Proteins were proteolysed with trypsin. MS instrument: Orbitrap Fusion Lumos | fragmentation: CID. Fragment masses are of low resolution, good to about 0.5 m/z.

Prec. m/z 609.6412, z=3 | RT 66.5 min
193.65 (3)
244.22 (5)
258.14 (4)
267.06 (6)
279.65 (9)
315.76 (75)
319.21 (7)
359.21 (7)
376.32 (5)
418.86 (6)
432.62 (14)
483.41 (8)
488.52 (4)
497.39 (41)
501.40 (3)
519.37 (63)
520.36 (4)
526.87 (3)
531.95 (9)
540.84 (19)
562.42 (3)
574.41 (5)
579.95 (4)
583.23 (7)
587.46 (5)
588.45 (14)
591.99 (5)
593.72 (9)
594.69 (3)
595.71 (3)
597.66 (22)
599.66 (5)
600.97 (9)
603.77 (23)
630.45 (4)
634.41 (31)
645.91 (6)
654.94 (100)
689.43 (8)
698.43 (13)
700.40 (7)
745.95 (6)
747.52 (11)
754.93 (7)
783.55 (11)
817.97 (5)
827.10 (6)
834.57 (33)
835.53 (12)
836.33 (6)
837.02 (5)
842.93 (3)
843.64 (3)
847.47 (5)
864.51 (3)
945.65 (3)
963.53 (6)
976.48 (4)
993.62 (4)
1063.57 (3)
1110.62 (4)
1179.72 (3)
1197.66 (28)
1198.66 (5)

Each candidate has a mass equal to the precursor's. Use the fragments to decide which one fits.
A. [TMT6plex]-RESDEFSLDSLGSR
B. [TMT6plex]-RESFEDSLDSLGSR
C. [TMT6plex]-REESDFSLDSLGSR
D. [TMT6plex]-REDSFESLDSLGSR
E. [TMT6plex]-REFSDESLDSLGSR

Answer: D

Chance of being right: 0.99
Fragment matches:
mz,ion
654.94,b9++
315.76,b3++
519.37,y5
497.39,b6++ or b2-H2O
834.57,y8
634.41,y6
1197.66,y11
603.77,precursor-H2O+++
597.66,b8++
540.84,b7++
588.45,b8-H2O++
698.43,b10++
835.53,y8 iso1
747.52,y7
783.55,b12++
531.95,b7-H2O++
689.43,a4 or b10-H2O++
754.93,b11++
319.21,y3
700.40,b4-NH3
645.91,b9-H2O++
827.10,b13++
963.53,y9
1198.66,y11 iso1
244.22,y2-H2O
847.47,b5-NH3
520.36,y5 iso1
1110.62,y10
630.45,b3
993.62,b6
864.51,b5
1063.57,b7-NH3
501.40,y5-H2O